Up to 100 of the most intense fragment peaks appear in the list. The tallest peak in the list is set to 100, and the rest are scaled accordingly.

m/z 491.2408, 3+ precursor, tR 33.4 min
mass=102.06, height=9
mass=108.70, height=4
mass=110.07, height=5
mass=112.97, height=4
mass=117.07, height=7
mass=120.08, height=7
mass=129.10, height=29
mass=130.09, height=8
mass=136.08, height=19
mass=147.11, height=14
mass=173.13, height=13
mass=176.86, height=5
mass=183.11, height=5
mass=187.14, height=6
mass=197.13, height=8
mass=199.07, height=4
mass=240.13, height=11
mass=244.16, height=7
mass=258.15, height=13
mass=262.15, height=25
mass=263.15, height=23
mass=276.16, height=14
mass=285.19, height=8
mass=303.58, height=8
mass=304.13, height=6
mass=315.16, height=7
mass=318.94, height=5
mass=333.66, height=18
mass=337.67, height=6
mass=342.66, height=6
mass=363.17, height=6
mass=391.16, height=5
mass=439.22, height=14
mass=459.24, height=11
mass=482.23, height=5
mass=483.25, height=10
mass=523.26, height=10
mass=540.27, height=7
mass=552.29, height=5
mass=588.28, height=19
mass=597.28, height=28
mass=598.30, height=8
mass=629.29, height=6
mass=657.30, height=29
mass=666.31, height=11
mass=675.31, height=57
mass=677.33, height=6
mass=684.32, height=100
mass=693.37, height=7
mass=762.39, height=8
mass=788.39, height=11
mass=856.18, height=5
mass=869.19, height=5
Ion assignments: 102.06 is E immonium, 129.10 is y1-H2O, 130.09 is y1-NH3, 136.08 is Y immonium, 147.11 is y1, 258.15 is y2-H2O, 276.16 is y2, 285.19 is b3, 333.66 is y6-H2O++, 342.66 is y6++, 439.22 is y3, 459.24 is b4, 540.27 is y4, 588.28 is b5, 597.28 is y5, 657.30 is b6-H2O, 666.31 is y6-H2O, 675.31 is b6, 684.32 is y6, 788.39 is b7
Assignment: KGVC(+71.04)ESISGTYEK
Certainty: 99%
Modifications: propionamide on C4
Chemical formula: C62H102N16O23S
Matched intensity: 63%
Cleavages seen: 10 of 12
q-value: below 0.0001
Precursor neutral mass: 1470.701 Da

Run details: Organism(s): Bos taurus. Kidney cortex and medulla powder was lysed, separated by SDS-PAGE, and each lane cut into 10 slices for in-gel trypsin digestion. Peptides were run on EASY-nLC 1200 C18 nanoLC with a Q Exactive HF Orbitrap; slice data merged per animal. Experimental condition: strain: German Holstein; material: kidney cortex and medulla; medium: total mixed ration, 15% crude protein. enzyme=trypsin. Mass spectrometer: Q Exactive HF.